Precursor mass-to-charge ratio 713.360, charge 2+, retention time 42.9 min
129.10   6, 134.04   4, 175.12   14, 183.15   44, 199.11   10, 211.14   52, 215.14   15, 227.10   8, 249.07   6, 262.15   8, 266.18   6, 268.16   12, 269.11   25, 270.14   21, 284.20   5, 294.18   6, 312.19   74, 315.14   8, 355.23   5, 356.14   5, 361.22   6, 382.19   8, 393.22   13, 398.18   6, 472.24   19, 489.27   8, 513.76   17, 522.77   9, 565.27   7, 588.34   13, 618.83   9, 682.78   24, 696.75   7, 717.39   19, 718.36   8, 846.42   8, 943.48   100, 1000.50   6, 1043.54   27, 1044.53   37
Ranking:
  (ac)-EPLTPEEVQSVR [very high]
Monoisotopic mass: 1424.7147 Da | Matched intensity: 74% | Bond coverage: 9 of 11 | Organism: Homo sapiens | Precursor neutral mass: 1424.705 Da | Order taken from the database: E1-P2, S10-V11
Fragment assignments: 175.12 y1, 183.15 int(PL-CO), 199.11 int(TP), 211.14 int(PL), 215.14 int(LT), 227.10 int(PE), 269.11 b2, 294.18 int(PLT-H2O), 312.19 int(PLT), 356.14 int(PEE), 361.22 y3, 382.19 b3, 472.24 y8(2+), 489.27 y4, 513.76 y9-H2O(2+), 522.77 y9(2+), 588.34 y5, 618.83 y11-H2O(2+), 717.39 y6, 846.42 y7, 943.48 y8, 1044.53 y9

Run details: Source organism: Homo sapiens. Proteins were cut into peptides with trypsin. Precursor fragmentation: HCD.